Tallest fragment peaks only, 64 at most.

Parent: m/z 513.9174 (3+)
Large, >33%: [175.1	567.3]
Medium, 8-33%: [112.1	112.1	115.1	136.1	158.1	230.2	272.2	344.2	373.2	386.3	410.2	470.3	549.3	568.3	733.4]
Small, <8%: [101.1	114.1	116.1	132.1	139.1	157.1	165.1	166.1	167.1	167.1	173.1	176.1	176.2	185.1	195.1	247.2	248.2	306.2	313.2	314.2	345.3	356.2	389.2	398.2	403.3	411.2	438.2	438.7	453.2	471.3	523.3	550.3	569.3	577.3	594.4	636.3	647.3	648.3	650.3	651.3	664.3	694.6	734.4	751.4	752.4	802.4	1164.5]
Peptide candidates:
1. [TMT6plex]-RRS[Phospho]PS[Phospho]PPPTR | 0.99
Precursor error: -1.2 ppm
Matched intensity: 55%
Bonds covered: 6 of 9
Protein: Serine/arginine repetitive matrix protein 1 (SRRM1, Q8IYB3)
Protein's organism: Homo sapiens
Observed mass: 1538.730 Da
Explained peaks: 157.1 is y1-H2O, 158.1 is y1-NH3, 175.1 is y1, 272.2 is b2^2+, 306.2 is b3-H3PO4^2+, 356.2 is y3-NH3, 373.2 is y3, 386.3 is b1, 438.2 is b5-H3PO4^2+, 453.2 is y4-NH3, 470.3 is y4, 471.3 is y4 M+1, 549.3 is y5-H2O, 567.3 is y5, 568.3 is y5 M+1, 636.3 is y6-H3PO4, 733.4 is y7-H3PO4

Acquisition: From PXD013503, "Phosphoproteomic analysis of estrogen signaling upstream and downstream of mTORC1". Biological source: Homo sapiens. Conditions of this sample: strain: MCF-7; material: cells; mixed conditions: estrogen; estrogen plus rapamycin. MS/MS acquired on Q Exactive. The fragment scans are low resolution (about ±0.5 m/z).